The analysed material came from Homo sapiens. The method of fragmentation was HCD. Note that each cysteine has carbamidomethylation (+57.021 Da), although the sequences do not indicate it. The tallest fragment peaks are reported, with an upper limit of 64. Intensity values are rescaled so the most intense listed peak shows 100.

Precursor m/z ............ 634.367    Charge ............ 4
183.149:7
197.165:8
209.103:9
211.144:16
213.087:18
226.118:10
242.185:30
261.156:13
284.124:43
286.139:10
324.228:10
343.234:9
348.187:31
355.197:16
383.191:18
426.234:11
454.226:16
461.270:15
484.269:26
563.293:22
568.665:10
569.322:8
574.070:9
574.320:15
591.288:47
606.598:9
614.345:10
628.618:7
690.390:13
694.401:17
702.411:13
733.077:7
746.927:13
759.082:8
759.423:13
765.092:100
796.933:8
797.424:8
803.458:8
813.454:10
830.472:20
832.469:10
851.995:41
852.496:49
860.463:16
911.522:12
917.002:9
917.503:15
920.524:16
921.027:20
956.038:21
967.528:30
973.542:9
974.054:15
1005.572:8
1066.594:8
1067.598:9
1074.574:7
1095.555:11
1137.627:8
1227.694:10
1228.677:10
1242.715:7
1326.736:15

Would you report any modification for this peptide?
No, none to report.

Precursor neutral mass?
Taking the proton mass 1.00728 off the m/z and then multiplying by 4 gives 2533.439 Da.

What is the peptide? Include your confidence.
IKPDAVAHPLILEAVHQQILSNK
How sure: 0.99
Lower-ranked matches: none

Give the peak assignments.
mz,ion
261.156,y(2)
348.187,y(3)
461.270,y(4)
702.411,y(6)
830.472,y(7)
967.528,y(8)
484.269,y(8)^2+
1066.594,y(9)
1137.627,y(10)
569.322,y(10)^2+
690.390,y(12)^2+
746.927,y(13)^2+
803.458,y(14)^2+
851.995,y(15)^2+
920.524,y(16)^2+
956.038,y(17)^2+
1005.572,y(18)^2+
694.401,y(19)^3+
765.092,y(21)^3+
574.070,y(21)^4+
242.185,b(2)
832.469,b(8)
813.454,y(7)-17
183.149,internal-PL-28
209.103,internal-AH
211.144,internal-PL
213.087,internal-PD
284.124,internal-PDA
286.139,internal-DAV
324.228,internal-PLI
383.191,internal-PDAV
454.226,internal-PDAVA
591.288,internal-PDAVAH
574.320,y(21)^4+ isotope
852.496,y(15)^2+ isotope
921.027,y(16)^2+ isotope
1067.598,y(9) isotope